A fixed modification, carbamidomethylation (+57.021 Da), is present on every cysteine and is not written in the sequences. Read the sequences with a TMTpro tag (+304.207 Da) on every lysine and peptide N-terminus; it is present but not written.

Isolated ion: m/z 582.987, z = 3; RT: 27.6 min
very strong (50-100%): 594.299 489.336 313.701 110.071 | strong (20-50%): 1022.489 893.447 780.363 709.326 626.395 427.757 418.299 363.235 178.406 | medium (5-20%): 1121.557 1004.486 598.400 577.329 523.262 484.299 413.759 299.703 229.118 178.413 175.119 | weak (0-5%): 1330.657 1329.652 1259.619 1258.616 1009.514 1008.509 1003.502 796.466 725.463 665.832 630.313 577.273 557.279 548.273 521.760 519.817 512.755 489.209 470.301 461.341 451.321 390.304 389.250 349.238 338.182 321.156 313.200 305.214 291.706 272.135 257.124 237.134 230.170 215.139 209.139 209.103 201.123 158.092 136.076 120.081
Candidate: IAHVELADAGQYR
Posterior probability: 0.99
Molecular formula: C71[13C]7H124N20[15N]2O23
Theoretical neutral mass: 1745.9385 Da
Share of listed intensity explained: 86%
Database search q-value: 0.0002
Source protein: Basement membrane-specific heparan sulfate proteoglycan core protein (HSPG2, P98160)
Location: 3542-3554
Taxon: Homo sapiens
Peak identities: y1 +R 175.119 | y2 +Y 338.182 | y4 +GQ 523.262 | y5 +A 594.299 | y6 +D 709.326 | y7 +A 780.363 | y8 +L 893.447 | y9 +E 1022.489 | y10 +V 1121.557 | y11 +H 1258.616 | y12 +A 1329.652 | b1 +I 418.299 | b2 +A 489.336 | b3 +H 626.395 | b3^2+ 313.701 | b4 +V 725.463 | b4^2+ 363.235 | b5^2+ +E 427.757 | b6^2+ +L 484.299 | b7^2+ +A 519.817 | b8^2+ +D 577.329 | y1-NH3 158.092 | y2-NH3 321.156 | y5-NH3 577.273 | y9-H2O 1004.486 | a1 390.304 | a2 461.341 | a3 598.400 | VE-CO internal 201.123 | AH internal 209.103 | HV-CO internal 209.139 | VE internal 229.118 | HV internal 237.134 | AGQ internal 257.124 | imm. H 110.071 | imm. Y 136.076 | whole tag 305.214 | y11 isotope 1259.619 | y12 isotope 1330.657

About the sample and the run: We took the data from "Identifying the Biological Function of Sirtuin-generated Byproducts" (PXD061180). The sample under study is from Homo sapiens. Conditions of this sample: strain: HCT116; material: cell lysate; extract: soluble fraction after 48-58 °C heat gradient; multiplexed treatments: water control, O-acetyl-ADP-ribose, ADP-ribose, nicotinamide, NAD, AMP (1 mM each). Enzyme used for proteolysis: trypsin. Setup: Orbitrap Fusion Lumos, HCD.